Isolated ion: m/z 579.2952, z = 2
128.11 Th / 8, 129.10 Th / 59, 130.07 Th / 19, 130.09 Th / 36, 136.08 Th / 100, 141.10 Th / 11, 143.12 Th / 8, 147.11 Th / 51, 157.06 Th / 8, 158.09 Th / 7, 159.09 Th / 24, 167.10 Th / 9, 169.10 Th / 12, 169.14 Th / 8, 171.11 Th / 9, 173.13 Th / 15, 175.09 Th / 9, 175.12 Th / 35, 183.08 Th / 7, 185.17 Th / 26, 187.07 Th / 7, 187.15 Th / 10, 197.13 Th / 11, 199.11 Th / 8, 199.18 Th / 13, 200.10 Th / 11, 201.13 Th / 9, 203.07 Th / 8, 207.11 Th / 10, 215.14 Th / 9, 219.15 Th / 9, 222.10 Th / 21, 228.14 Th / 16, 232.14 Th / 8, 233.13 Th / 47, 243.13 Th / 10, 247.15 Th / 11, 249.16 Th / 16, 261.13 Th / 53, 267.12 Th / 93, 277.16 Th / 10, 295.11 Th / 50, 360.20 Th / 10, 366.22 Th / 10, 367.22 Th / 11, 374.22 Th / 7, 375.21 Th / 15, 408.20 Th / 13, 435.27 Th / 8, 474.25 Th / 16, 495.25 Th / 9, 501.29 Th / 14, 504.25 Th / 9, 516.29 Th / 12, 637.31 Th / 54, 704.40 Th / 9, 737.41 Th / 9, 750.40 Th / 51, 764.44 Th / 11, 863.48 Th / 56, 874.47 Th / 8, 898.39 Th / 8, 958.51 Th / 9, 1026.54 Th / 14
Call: MYLLYNGQR
Reliability: 99%
PTMs: none
Monoisotopic mass: 1156.5699 Da
Matched intensity: 39%
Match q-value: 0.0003
Taxon: Bombyx mori
Annotated peaks: 136.08 -> immonium Y, 267.12 -> a2, 863.48 -> y7, 637.31 -> y5, 750.40 -> y6, 295.11 -> b2, 175.12 -> y1, 474.25 -> y4, 1026.54 -> y8, 408.20 -> b3, 360.20 -> y3, 158.09 -> y1-17

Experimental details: The sample was sourced from Bombyx mori. Sample conditions: material: whole animal; time: egg, freshly laid (white); stage: egg. Proteins were digested with trypsin. Fragmentation by HCD; spectra measured on Orbitrap Exploris 480.